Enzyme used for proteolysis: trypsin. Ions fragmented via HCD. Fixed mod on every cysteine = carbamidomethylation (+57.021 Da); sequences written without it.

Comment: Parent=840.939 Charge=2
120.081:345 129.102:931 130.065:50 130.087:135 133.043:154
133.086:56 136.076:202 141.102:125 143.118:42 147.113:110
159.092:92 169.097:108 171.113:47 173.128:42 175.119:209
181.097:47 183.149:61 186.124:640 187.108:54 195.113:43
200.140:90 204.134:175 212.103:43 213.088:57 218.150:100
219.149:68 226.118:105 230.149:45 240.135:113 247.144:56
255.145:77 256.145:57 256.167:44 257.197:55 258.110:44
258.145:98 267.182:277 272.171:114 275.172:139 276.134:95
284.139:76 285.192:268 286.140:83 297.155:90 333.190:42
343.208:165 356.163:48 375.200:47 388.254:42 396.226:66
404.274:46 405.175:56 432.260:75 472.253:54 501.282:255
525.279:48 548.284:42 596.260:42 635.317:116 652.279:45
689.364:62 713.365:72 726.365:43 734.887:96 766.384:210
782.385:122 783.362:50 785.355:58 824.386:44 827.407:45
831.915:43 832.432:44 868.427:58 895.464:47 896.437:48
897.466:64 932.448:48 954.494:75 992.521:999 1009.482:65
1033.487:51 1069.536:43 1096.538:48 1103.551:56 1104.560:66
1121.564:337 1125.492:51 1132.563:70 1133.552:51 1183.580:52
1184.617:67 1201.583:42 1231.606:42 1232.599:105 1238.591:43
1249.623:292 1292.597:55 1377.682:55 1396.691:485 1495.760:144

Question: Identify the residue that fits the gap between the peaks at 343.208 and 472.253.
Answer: Gap: 129.045 | Match: glutamate (E) | Residue mass: 129.043

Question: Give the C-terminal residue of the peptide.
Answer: That is arginine (R).

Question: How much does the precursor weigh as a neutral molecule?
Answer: 1679.863 Da, found by subtracting 1.00728 from the m/z and multiplying the difference by 2.

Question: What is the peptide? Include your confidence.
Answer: GKVFQEPLFYEAPR
How sure: 0.99
Next best: none close

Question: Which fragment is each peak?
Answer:
  992.521 y8
  186.124 b2
  1396.691 y11
  120.081 imm(F)
  1121.564 y9
  1249.623 y10
  267.182 b3-18
  285.192 b3
  175.119 y1
  136.076 imm(Y)
  343.208 y3
  1495.760 y12
  782.385 y6
  635.317 y5
  272.171 y2
  169.097 b2-17
  1232.599 y10-17
  276.134 internal FQ
  255.145 y2-17
  432.260 b4
  219.149 internal VF-28
  1104.560 y9-18 iso1
  689.364 b6
  247.144 internal VF
  405.175 internal FQE
  1103.551 y9-18
  257.197 a3
  472.253 y4
  895.464 y7
  375.200 internal VFQ
  832.432 parent-17^2
  258.110 internal QE
  1231.606 y10-18

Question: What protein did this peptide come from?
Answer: Procathepsin L (CTSL, P07711), residues 103 to 116.